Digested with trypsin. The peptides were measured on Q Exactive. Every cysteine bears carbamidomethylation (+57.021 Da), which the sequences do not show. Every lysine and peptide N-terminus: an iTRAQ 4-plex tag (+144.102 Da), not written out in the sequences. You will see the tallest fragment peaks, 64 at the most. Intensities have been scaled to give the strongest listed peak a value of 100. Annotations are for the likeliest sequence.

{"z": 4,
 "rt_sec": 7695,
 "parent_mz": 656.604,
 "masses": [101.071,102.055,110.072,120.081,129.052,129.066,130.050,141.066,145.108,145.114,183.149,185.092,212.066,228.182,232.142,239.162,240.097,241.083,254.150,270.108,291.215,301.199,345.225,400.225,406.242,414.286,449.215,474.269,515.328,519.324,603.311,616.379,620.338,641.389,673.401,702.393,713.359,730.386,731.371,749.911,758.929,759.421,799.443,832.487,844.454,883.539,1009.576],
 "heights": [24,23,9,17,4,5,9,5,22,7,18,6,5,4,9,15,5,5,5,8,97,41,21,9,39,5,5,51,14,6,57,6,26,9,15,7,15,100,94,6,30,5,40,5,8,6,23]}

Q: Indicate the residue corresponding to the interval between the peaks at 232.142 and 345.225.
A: Gap 113.083: leucine or isoleucine (L/I), residue mass 113.084.

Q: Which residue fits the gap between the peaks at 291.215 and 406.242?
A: The observed gap, 115.027, agrees with the residue mass of aspartate (D), 115.027.

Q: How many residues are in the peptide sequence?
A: 19 residues in total.

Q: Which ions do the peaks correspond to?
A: 291.215 = y1; 406.242 = y2; 519.324 = y3; 449.215 = y6²⁺; 232.142 = b1; 345.225 = b2; 474.269 = b3; 603.311 = b4; 731.371 = b5; 844.454 = b6; 758.929 = b11²⁺; 702.393 = y5-H3PO4; 799.443 = y6-H3PO4; 400.225 = y6-H3PO4²⁺; 1009.576 = y8-H3PO4; 641.389 = y9-H3PO4²⁺; 713.359 = b5-H2O; 515.328 = int. EIK; 616.379 = int. TEIK; 101.071 = imm Q; 102.055 = imm E; 145.108 = cleaved tag

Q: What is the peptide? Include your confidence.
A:
- SIEEQLGTEIKPIPS(ph)NIDK 0.99

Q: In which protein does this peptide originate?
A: Probable ATP-dependent RNA helicase DDX6 (Ddx6, P54823), residues 448 to 466.

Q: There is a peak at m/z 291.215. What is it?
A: The peak at m/z 291.215 belongs to y1, i.e. the last residue (K), charge 1+.

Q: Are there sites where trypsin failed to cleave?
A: It has none.

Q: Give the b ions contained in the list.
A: b1, b2, b3, b4, b5, b6 and b11.